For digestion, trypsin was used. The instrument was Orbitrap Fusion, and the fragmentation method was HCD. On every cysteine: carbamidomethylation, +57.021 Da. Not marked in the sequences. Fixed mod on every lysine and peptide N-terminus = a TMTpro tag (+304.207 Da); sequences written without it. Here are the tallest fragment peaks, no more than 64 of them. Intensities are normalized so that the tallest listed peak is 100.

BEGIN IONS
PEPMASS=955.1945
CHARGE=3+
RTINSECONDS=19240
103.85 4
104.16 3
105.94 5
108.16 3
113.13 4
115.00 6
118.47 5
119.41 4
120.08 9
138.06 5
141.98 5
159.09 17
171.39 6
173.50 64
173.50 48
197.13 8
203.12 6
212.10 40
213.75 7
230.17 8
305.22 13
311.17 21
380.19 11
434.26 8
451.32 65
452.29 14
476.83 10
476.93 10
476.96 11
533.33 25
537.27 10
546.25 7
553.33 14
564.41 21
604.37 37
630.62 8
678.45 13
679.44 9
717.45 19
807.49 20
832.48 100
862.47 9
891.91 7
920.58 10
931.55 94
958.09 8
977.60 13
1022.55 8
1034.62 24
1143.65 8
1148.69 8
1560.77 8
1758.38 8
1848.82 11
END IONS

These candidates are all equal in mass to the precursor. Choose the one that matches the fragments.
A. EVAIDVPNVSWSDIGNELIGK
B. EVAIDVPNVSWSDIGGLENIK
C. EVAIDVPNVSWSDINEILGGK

EVAIDVPNVSWSDIGGLENIK, labeled B.

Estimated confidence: 0.99
What each peak is: Imm-W at 159.09; VP internal at 197.13; PN internal at 212.10; whole tag at 305.22; VPN internal at 311.17; b1 at 434.26; y1 at 451.32; b2 at 533.33; y2 at 564.41; b3 at 604.37; y3 at 678.45; b4 at 717.45; y4 at 807.49; b5 at 832.48; y5 at 920.58; b6 at 931.55; y6 at 977.60; y7 at 1034.62